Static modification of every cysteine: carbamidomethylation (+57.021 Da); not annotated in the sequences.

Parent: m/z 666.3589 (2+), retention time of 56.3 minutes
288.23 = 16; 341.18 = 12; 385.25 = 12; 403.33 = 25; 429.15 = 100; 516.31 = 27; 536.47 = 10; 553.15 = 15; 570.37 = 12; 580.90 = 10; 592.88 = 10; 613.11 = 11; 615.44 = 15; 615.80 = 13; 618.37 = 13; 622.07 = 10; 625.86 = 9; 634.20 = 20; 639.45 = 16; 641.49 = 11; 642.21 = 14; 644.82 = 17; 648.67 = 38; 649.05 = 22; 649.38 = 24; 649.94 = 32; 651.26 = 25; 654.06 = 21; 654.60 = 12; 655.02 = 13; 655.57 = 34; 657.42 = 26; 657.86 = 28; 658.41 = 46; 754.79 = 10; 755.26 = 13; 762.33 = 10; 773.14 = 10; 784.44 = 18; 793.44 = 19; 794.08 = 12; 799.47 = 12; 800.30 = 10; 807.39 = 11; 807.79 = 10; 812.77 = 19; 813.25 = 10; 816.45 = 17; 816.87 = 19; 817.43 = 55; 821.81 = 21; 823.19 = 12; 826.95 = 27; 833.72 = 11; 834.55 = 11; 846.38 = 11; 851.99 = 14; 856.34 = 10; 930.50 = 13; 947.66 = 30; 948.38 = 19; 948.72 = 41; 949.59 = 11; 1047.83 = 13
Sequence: GNNVNAFVLDLR (firm)
Calculated monoisotopic mass: 1330.6993 Da
Precursor error: +2.9 ppm
Matched intensity: 17%
Bonds covered: 8 of 11
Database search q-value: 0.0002
Residues whose order the peaks leave open: G1-N2, N3-V4, L11-R12
Labelled peaks:
mz,ion
288.23,y2
385.25,b4
403.33,y3
516.31,y4
570.37,b6
580.90,y10(2+)
615.44,y5
657.42,precursor-H2O(2+)
799.47,b8-NH3
816.45,b8
833.72,y7
947.66,y8

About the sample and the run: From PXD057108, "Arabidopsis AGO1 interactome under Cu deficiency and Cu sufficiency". In terms of species, the sample is from Arabidopsis thaliana. The sample: strain: Col-0; material: seedlings; time: 12 days growth; extract: Strep-Tactin affinity purification of TST-AGO1 complexes. The proteins were cleaved with trypsin. The mass spectrometer used was Orbitrap Fusion, with CID as the fragmentation method. Low-resolution MS/MS; allow 0.5 m/z on fragment masses.